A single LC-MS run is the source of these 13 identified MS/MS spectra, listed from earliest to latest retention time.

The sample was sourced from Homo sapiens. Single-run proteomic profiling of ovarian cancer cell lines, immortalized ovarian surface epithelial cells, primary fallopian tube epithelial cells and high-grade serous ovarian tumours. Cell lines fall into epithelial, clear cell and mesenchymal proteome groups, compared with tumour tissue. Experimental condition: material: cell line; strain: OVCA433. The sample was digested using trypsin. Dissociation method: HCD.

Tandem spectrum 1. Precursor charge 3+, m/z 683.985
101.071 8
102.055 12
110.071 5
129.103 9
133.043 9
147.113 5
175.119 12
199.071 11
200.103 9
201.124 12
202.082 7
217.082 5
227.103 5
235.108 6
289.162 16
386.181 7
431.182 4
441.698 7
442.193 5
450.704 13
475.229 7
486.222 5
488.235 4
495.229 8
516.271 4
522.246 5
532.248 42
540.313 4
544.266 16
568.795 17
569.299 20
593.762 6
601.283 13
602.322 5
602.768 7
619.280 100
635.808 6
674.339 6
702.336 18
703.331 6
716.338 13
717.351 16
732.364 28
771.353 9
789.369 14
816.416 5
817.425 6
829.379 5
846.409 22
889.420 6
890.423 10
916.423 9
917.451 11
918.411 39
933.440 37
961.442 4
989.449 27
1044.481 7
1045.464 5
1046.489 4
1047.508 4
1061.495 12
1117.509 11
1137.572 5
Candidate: RNC(cam)LGTSEAQSNLSGGENR
Confidence: 0.99
Source protein: Grainyhead-like protein 2 homolog (GRHL2, Q6ISB3)
Annotated peaks: 175.119 -> y1; 289.162 -> y2; 475.229 -> y4; 532.248 -> y5; 619.280 -> y6; 732.364 -> y7; 846.409 -> y8; 933.440 -> y9; 1061.495 -> y10; 431.182 -> b3; 544.266 -> b4; 601.283 -> b5; 702.336 -> b6; 789.369 -> b7; 918.411 -> b8; 989.449 -> b9; 495.229 -> b9++; 1117.509 -> b10; 602.768 -> b11++; 716.338 -> b13++; 829.379 -> y8-NH3; 1044.481 -> y10-NH3; 522.246 -> y10-H2O++; 771.353 -> b7-H2O; 386.181 -> b7-H2O++; 450.704 -> b8-H2O++; 486.222 -> b9-H2O++; 593.762 -> b11-H2O++; 516.271 -> a4; 674.339 -> a6; 199.071 -> internal SE-H2O; 200.103 -> internal AQ; 201.124 -> internal LS; 202.082 -> internal SN; 217.082 -> internal SE; 101.071 -> imm Q; 102.055 -> imm E; 133.043 -> imm C(cam)

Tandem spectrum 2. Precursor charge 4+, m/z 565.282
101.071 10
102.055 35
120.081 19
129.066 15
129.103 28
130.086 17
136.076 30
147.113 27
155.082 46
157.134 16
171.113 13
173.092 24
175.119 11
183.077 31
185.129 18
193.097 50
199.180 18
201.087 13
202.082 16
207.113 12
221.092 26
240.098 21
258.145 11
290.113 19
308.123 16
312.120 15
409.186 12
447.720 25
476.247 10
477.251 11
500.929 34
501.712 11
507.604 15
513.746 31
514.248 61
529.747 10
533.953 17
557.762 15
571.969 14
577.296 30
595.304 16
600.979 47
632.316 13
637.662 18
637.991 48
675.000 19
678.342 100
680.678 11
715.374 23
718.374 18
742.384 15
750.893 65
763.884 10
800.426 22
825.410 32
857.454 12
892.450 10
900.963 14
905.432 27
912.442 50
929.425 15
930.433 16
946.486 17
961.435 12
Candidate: EAEQSNVALQREEDRVEQK
Confidence: 0.90
Source protein: Tuftelin (TUFT1, Q9NNX1)
Annotated peaks: 147.113 -> y1; 715.374 -> y11++; 477.251 -> y11+++; 750.893 -> y12++; 500.929 -> y12+++; 800.426 -> y13++; 533.953 -> y13+++; 857.454 -> y14++; 571.969 -> y14+++; 900.963 -> y15++; 600.979 -> y15+++; 201.087 -> b2; 129.103 -> y1-H2O; 130.086 -> y1-NH3; 258.145 -> y2-NH3; 742.384 -> y12-NH3++; 892.450 -> y15-NH3++; 183.077 -> b2-H2O; 312.120 -> b3-H2O; 102.055 -> a1; 173.092 -> a2; 101.071 -> imm Q

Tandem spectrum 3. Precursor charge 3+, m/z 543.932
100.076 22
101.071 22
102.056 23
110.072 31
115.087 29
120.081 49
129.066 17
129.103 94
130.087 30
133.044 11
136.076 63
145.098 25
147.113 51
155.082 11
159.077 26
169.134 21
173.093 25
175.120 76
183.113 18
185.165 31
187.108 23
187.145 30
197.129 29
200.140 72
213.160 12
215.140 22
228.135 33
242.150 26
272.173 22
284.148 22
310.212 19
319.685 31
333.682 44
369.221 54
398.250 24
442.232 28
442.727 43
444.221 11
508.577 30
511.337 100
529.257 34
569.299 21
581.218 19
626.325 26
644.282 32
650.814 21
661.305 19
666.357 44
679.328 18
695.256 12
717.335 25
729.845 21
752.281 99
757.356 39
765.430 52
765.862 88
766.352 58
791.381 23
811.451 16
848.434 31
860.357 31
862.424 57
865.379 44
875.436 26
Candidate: VPSREPVIGNC(cam)MDR
Confidence: 0.99
Source protein: Serine/threonine-protein kinase SIK3 (SIK3, Q9Y2K2)
Annotated peaks: 175.120 -> y1; 581.218 -> y4; 695.256 -> y5; 752.281 -> y6; 717.335 -> y12++; 765.862 -> y13++; 197.129 -> b2; 569.299 -> b5; 666.357 -> b6; 333.682 -> b6++; 765.430 -> b7; 757.356 -> y13-NH3++; 169.134 -> a2; 310.212 -> internal PVI; 102.056 -> imm E; 133.044 -> imm C(cam)

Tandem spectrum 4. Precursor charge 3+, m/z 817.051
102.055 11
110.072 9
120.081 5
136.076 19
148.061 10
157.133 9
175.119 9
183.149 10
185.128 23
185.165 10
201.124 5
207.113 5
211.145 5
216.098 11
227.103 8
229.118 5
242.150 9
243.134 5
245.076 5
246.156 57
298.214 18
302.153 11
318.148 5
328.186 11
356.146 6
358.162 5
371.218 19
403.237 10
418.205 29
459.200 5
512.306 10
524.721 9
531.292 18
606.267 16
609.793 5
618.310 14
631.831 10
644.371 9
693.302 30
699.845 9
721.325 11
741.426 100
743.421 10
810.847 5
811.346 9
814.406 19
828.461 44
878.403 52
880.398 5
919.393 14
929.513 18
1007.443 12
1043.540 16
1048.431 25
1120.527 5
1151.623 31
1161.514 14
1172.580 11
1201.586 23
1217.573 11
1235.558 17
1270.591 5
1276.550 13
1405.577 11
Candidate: ASYHFSPEELDENTSPLLGDAR as its M+1 isotope
Confidence: 0.90
Source protein: Transforming acidic coiled-coil-containing protein 1 (TACC1, O75410)
Annotated peaks: 175.119 -> y1; 246.156 -> y2; 418.205 -> y4; 531.292 -> y5; 644.371 -> y6; 741.426 -> y7; 371.218 -> y7++; 828.461 -> y8; 929.513 -> y9; 1043.540 -> y10; 1172.580 -> y11; 459.200 -> b4; 606.267 -> b5; 693.302 -> b6; 919.393 -> b8; 1048.431 -> b9; 524.721 -> b9++; 1161.514 -> b10; 1276.550 -> b11; 1405.577 -> b12; 810.847 -> b14++; 1270.591 -> y12-NH3; 1007.443 -> b18-NH3++; 183.149 -> internal PL-CO; 201.124 -> internal LD-CO; 211.145 -> internal PL; 216.098 -> internal NT; 227.103 -> internal PE; 229.118 -> internal LD; 243.134 -> internal EL; 245.076 -> internal DE; 356.146 -> internal PEE; 358.162 -> internal ELD; 102.055 -> imm E; 110.072 -> imm H; 120.081 -> imm F; 136.076 -> imm Y; 811.346 -> b14++ 13C

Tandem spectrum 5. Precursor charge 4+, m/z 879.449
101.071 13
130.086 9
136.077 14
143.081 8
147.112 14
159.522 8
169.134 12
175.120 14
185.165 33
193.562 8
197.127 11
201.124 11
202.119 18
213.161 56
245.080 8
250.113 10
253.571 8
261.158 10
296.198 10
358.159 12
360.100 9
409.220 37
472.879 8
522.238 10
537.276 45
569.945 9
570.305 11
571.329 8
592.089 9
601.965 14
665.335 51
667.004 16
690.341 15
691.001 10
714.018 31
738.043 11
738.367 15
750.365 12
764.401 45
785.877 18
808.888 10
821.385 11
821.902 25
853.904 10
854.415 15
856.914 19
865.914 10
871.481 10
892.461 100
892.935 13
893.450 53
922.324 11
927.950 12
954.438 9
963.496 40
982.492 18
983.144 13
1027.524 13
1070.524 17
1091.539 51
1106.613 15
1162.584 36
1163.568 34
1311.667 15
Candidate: VLLDEPPEEEDGLRGGPPPAAAAAAQAQVQGASFR
Confidence: 0.90
Source protein: Testis development-related protein (TDRP, Q86YL5)
Annotated peaks: 175.120 -> y1; 409.220 -> y3; 537.276 -> y5; 665.335 -> y6; 764.401 -> y7; 892.461 -> y8; 963.496 -> y9; 1091.539 -> y10; 1162.584 -> y11; 1311.667 -> y27++; 982.492 -> y30+++; 213.161 -> b2; 570.305 -> b5; 893.450 -> b8; 853.904 -> b16++; 1070.524 -> b21++; 185.165 -> a2; 143.081 -> internal AA; 358.159 -> internal LDE; 101.071 -> imm Q

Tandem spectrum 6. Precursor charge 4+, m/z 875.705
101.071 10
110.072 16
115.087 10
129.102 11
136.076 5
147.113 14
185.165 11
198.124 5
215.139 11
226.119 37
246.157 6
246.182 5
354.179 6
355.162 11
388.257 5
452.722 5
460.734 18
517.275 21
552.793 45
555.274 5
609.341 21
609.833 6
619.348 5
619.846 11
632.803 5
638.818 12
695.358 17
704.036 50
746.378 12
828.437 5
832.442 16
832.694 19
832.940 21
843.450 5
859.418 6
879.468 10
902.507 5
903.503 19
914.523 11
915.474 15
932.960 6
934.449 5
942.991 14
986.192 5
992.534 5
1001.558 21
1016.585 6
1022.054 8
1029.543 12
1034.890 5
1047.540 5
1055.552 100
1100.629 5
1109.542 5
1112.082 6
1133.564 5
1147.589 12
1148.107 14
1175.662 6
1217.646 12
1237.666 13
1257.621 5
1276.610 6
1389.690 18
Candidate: GDPQQQSITHIAIPQEAYNAVHVSGSPTALAAVK as its M+1 isotope
Confidence: 0.90
Source protein: Transcriptional regulator QRICH1 (QRICH1, Q2TAL8)
Annotated peaks: 147.113 -> y1; 246.182 -> y2; 388.257 -> y4; 914.523 -> y10; 1001.558 -> y11; 1100.629 -> y12; 1237.666 -> y13; 619.348 -> y13++; 942.991 -> y19++; 1055.552 -> y21++; 704.036 -> y21+++; 1112.082 -> y22++; 1147.589 -> y23++; 832.442 -> y32++++; 1276.610 -> b12; 638.818 -> b12++; 1389.690 -> b13; 695.358 -> b13++; 129.102 -> y1-H2O; 198.124 -> internal PQ-CO; 215.139 -> internal IT; 226.119 -> internal PQ; 354.179 -> internal PQQ; 355.162 -> internal PQE; 101.071 -> imm Q; 110.072 -> imm H; 136.076 -> imm Y; 619.846 -> y13++ 13C; 832.694 -> y32++++ 13C; 832.940 -> y32++++ 13C2

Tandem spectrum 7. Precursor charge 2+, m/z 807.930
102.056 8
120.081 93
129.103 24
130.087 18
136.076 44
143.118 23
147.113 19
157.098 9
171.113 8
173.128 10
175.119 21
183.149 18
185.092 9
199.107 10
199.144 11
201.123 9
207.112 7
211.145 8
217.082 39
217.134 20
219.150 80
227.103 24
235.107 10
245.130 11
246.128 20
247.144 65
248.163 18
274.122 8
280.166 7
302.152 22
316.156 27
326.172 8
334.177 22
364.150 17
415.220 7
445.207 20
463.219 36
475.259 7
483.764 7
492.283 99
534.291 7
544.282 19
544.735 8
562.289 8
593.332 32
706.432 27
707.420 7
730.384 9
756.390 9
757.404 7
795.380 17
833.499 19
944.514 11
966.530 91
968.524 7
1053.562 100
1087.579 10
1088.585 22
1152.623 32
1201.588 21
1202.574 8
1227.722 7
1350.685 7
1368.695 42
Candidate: VFSEVSPLYTPFTK
Confidence: 0.99
Source protein: TBC domain-containing protein kinase-like protein (TBCK, Q8TEA7)
Annotated peaks: 147.113 -> y1; 248.163 -> y2; 492.283 -> y4; 593.332 -> y5; 756.390 -> y6; 966.530 -> y8; 483.764 -> y8++; 1053.562 -> y9; 1152.623 -> y10; 1368.695 -> y12; 247.144 -> b2; 334.177 -> b3; 463.219 -> b4; 562.289 -> b5; 129.103 -> y1-H2O; 130.087 -> y1-NH3; 475.259 -> y4-NH3; 1350.685 -> y12-H2O; 445.207 -> b4-H2O; 544.282 -> b5-H2O; 219.150 -> a2; 534.291 -> a5; 157.098 -> internal SP-CO; 171.113 -> internal TP-CO; 183.149 -> internal PL-CO; 185.092 -> internal SP; 199.107 -> internal TP; 207.112 -> internal FS-CO; 211.145 -> internal PL; 217.082 -> internal SE; 217.134 -> internal PF-CO; 235.107 -> internal FS; 245.130 -> internal PF; 364.150 -> internal FSE; 102.056 -> imm E; 120.081 -> imm F; 136.076 -> imm Y

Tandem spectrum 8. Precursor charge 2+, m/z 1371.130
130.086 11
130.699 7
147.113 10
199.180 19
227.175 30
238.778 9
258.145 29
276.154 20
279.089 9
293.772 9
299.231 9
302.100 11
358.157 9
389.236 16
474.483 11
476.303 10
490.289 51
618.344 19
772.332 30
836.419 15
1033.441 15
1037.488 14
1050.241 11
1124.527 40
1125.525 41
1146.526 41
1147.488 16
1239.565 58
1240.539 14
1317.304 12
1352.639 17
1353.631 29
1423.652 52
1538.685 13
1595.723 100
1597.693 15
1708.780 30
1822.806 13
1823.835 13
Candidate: LLEDGEDFNLGDALDSSNSMQTIQ(deam)K
Confidence: 0.99
Source protein: Keratin, type I cytoskeletal 18 (KRT18, P05783)
Annotated peaks: 147.113 -> y1; 276.154 -> y2; 389.236 -> y3; 490.289 -> y4; 618.344 -> y5; 836.419 -> y7; 1037.488 -> y9; 1124.527 -> y10; 1239.565 -> y11; 1352.639 -> y12; 1423.652 -> y13; 1538.685 -> y14; 1595.723 -> y15; 1708.780 -> y16; 227.175 -> b2; 772.332 -> b7; 1033.441 -> b9; 1146.526 -> b10; 130.086 -> y1-NH3; 258.145 -> y2-H2O; 199.180 -> a2; 302.100 -> internal EDG; 358.157 -> internal LED; 1125.525 -> y10 13C

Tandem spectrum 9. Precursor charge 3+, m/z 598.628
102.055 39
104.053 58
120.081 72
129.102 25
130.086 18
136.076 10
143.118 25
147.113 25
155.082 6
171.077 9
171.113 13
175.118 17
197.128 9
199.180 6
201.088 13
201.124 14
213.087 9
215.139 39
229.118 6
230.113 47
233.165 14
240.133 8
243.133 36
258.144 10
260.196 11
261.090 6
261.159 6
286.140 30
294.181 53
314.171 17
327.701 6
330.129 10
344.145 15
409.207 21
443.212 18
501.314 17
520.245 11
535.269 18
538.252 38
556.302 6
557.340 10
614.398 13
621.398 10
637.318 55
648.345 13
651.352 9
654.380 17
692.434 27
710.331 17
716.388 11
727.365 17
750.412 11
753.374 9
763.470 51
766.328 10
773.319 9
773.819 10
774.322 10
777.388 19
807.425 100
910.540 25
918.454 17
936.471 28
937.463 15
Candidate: LEAELGNMQ(deam)GLVEDFK
Confidence: 0.98
Source protein: Keratin, type II cytoskeletal 8 (KRT8, P05787)
Annotated peaks: 147.113 -> y1; 294.181 -> y2; 409.207 -> y3; 538.252 -> y4; 637.318 -> y5; 750.412 -> y6; 807.425 -> y7; 936.471 -> y8; 243.133 -> b2; 314.171 -> b3; 443.212 -> b4; 556.302 -> b5; 727.365 -> b7; 129.102 -> y1-H2O; 130.086 -> y1-NH3; 520.245 -> y4-H2O; 918.454 -> y8-H2O; 710.331 -> b7-NH3; 215.139 -> a2; 143.118 -> internal LG-CO; 171.113 -> internal LG; 201.088 -> internal EA; 201.124 -> internal VE-CO; 229.118 -> internal VE; 261.090 -> internal MQ(deam); 330.129 -> internal EAE; 344.145 -> internal VED; 102.055 -> imm E; 104.053 -> imm M; 120.081 -> imm F

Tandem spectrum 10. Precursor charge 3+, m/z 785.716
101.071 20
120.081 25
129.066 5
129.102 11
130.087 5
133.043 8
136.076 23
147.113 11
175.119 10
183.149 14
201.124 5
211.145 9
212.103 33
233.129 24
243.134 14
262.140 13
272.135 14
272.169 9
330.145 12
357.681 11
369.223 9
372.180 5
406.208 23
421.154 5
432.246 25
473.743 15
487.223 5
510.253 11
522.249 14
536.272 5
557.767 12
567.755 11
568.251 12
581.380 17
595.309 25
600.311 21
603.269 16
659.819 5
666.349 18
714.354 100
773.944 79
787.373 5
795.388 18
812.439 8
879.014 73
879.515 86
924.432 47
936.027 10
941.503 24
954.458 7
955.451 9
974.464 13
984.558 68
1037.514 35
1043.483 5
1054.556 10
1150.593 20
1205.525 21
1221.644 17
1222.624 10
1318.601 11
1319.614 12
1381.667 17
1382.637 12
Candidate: RN(deam)GTGINPYC(cam)ALIEEAYGLDK
Confidence: 0.99
Source protein: Importin subunit alpha-5 (KPNA1, P52294)
Annotated peaks: 147.113 -> y1; 262.140 -> y2; 432.246 -> y4; 595.309 -> y5; 666.349 -> y6; 795.388 -> y7; 924.432 -> y8; 1037.514 -> y9; 1150.593 -> y10; 1221.644 -> y11; 1381.667 -> y12; 272.135 -> b2; 487.223 -> b5; 600.311 -> b6; 714.354 -> b7; 357.681 -> b7++; 406.208 -> b8++; 974.464 -> b9; 567.755 -> b10++; 1205.525 -> b11; 603.269 -> b11++; 659.819 -> b12++; 129.102 -> y1-H2O; 130.087 -> y1-NH3; 510.253 -> y9-H2O++; 954.458 -> y17-H2O++; 212.103 -> internal NP; 243.134 -> internal IE; 372.180 -> internal IEE; 421.154 -> internal PYC(cam); 133.043 -> imm C(cam); 136.076 -> imm Y; 568.251 -> b10++ 13C

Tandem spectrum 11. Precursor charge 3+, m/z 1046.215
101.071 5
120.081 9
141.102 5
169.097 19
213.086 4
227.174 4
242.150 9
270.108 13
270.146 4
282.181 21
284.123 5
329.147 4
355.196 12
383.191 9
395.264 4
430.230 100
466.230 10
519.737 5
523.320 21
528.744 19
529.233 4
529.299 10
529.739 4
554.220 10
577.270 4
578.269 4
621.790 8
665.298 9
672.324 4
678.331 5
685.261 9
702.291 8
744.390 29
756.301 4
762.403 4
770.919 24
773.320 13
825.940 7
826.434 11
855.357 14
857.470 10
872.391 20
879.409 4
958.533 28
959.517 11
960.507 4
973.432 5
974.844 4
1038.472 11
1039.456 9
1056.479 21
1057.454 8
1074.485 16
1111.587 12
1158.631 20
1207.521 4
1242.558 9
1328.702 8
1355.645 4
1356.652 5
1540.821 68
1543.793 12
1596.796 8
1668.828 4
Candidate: QAEQGGMAVTTPALLQPDGLTVTISQVPGEK
Confidence: 0.99
Source protein: Coiled-coil domain-containing protein 9B (CCDC9B, Q6ZUT6)
Annotated peaks: 430.230 -> y4; 529.299 -> y5; 744.390 -> y7; 857.470 -> y8; 958.533 -> y9; 1158.631 -> y11; 1540.821 -> y15; 770.919 -> y15++; 329.147 -> b3; 702.291 -> b7; 773.320 -> b8; 872.391 -> b9; 973.432 -> b10; 1074.485 -> b11; 1242.558 -> b13; 1355.645 -> b14; 1596.796 -> b16; 762.403 -> y15-NH3++; 825.940 -> y16-H2O++; 826.434 -> y16-NH3++; 554.220 -> b6-NH3; 685.261 -> b7-NH3; 756.301 -> b8-NH3; 855.357 -> b9-NH3; 1056.479 -> b11-H2O; 1057.454 -> b11-NH3; 101.071 -> a1; 141.102 -> internal PA-CO; 169.097 -> internal PA; 213.086 -> internal PD; 227.174 -> internal LL; 242.150 -> internal LQ; 270.108 -> internal PDG; 270.146 -> internal TPA; 282.181 -> internal PAL; 284.123 -> internal PGE; 383.191 -> internal PDGL; 395.264 -> internal PALL; 523.320 -> internal PALLQ; 1356.652 -> b14 13C

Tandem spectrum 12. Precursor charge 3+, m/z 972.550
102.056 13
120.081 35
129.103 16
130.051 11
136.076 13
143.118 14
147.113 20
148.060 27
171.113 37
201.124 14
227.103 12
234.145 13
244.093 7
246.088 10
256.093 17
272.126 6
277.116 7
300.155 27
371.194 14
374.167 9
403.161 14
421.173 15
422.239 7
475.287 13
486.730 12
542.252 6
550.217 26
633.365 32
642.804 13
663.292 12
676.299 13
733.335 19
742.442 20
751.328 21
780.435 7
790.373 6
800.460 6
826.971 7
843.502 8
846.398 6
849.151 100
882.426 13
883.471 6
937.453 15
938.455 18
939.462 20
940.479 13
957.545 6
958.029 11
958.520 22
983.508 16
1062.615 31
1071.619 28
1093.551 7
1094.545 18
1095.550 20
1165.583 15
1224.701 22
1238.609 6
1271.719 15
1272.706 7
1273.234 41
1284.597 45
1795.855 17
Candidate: VAEAPPNLPLPVRNPMLAAALFPEFLK
Confidence: 0.90
Source protein: FHF complex subunit HOOK-interacting protein 1A (FHIP1A, Q05DH4)
Annotated peaks: 147.113 -> y1; 633.365 -> y5; 780.435 -> y6; 957.545 -> y17++; 1062.615 -> y19++; 1224.701 -> y22++; 1273.234 -> y23++; 171.113 -> b2; 300.155 -> b3; 371.194 -> b4; 129.103 -> y1-H2O; 143.118 -> a2; 272.126 -> internal AEA; 422.239 -> internal PPNL; 102.056 -> imm E; 120.081 -> imm F

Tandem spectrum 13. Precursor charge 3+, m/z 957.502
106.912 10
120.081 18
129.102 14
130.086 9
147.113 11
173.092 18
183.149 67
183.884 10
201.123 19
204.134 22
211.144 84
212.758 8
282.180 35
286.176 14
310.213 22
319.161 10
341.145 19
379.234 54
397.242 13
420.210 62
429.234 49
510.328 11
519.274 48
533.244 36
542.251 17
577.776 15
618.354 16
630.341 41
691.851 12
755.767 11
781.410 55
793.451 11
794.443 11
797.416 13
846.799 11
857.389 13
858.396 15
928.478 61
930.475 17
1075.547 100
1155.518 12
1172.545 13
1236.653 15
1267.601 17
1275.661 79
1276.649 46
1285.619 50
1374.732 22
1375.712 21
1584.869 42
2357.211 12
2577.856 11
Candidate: VTVEPQDSGTSALPLVSLFFYVVTDGK as its M+1 isotope
Confidence: 0.90
Source protein: Mannosyl-oligosaccharide glucosidase (MOGS, Q13724)
Annotated peaks: 147.113 -> y1; 204.134 -> y2; 319.161 -> y3; 420.210 -> y4; 519.274 -> y5; 781.410 -> y7; 928.478 -> y8; 1075.547 -> y9; 1275.661 -> y11; 1374.732 -> y12; 1584.869 -> y14; 201.123 -> b2; 429.234 -> b4; 1172.545 -> b12; 1285.619 -> b13; 129.102 -> y1-H2O; 130.086 -> y1-NH3; 1276.649 -> y24-H2O++; 282.180 -> b3-H2O; 1155.518 -> b12-NH3; 183.149 -> internal LP-CO; 211.144 -> internal LP; 310.213 -> internal PLV; 341.145 -> internal PQD; 397.242 -> internal PLVS; 510.328 -> internal PLVSL; 120.081 -> imm F